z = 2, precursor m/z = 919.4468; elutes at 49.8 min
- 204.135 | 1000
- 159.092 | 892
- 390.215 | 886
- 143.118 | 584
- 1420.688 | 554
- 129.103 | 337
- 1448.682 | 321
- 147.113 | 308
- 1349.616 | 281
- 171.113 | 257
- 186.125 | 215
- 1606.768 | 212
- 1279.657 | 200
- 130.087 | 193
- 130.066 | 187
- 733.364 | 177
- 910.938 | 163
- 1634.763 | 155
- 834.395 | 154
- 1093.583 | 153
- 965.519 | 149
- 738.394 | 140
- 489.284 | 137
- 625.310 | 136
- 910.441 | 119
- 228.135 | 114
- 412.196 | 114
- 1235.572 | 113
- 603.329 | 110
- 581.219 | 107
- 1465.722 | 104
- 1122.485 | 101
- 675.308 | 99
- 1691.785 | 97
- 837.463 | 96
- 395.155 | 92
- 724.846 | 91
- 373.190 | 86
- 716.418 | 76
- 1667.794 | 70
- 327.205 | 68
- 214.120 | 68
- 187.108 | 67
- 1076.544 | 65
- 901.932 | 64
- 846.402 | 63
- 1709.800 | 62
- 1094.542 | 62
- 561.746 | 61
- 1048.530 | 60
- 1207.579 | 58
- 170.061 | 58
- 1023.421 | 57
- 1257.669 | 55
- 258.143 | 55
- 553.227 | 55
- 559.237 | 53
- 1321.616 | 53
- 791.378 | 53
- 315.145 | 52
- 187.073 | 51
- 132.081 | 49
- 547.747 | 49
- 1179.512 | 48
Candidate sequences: unidentified

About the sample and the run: Sampled organism(s): Bos taurus. Conditions of this sample: material: purified myoglobin; treatment: UiO-66 hydrolysis. Protein cleavage by trypsin. The instrument used was Q Exactive HF.